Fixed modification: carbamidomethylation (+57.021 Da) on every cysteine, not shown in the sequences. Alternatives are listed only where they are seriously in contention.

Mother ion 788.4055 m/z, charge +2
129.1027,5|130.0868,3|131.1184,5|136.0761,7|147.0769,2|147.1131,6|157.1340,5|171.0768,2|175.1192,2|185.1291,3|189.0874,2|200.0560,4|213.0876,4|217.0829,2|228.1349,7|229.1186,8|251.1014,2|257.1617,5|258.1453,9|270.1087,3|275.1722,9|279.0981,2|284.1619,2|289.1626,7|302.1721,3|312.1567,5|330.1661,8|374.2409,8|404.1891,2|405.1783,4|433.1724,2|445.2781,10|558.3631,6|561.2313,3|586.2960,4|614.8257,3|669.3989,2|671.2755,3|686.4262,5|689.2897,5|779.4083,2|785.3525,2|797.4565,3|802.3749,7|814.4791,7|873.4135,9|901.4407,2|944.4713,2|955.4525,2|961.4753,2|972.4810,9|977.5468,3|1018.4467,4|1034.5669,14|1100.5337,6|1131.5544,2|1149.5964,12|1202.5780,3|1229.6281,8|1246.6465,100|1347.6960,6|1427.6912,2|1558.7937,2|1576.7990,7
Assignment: LN(deam)TPDGYQQLAVQK
Match confidence: probable
Runners-up: none
Modified residues: deamidation on N2; Formula: C69H110N18O24; Error: +1.5 ppm; Cleavages seen: 12 of 13
Peak identities:
| m/z | ion |
|---|---|
| 129.1027 | y1-H2O |
| 130.0868 | y1-NH3 |
| 136.0761 | imm Y |
| 147.1131 | y1 |
| 157.1340 | int LA-CO |
| 185.1291 | int LA |
| 189.0874 | int N(deam)T-CO |
| 213.0876 | int PD |
| 217.0829 | int N(deam)T |
| 228.1349 | int VQ |
| 229.1186 | b2 |
| 257.1617 | y2-H2O |
| 258.1453 | y2-NH3 |
| 270.1087 | int PDG |
| 275.1722 | y2 |
| 302.1721 | a3 |
| 312.1567 | b3-H2O |
| 330.1661 | b3 |
| 374.2409 | y3 |
| 433.1724 | int PDGY |
| 445.2781 | y4 |
| 558.3631 | y5 |
| 561.2313 | int PDGYQ |
| 614.8257 | y11-H2O++ |
| 669.3989 | y6-NH3 |
| 686.4262 | y6 |
| 689.2897 | int PDGYQQ |
| 779.4083 | precursor-H2O++ |
| 797.4565 | y7-NH3 |
| 814.4791 | y7 |
| 977.5468 | y8 |
| 1018.4467 | b9 |
| 1034.5669 | y9 |
| 1149.5964 | y10 |
| 1202.5780 | b11 |
| 1229.6281 | y11-NH3 |
| 1246.6465 | y11 |
| 1347.6960 | y12 |

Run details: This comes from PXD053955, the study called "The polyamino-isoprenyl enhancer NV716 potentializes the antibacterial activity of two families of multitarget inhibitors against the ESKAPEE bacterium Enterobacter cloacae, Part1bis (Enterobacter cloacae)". Taxonomy: Enterobacter cloacae. Sample conditions: strain: ATCC 23355; material: cell lysate; extract: streptavidin enrichment of click-labelled proteins. Protease used: trypsin. Instrument used: Q Exactive Plus. The software merged each recognised isotope cluster into one peak at charge 1.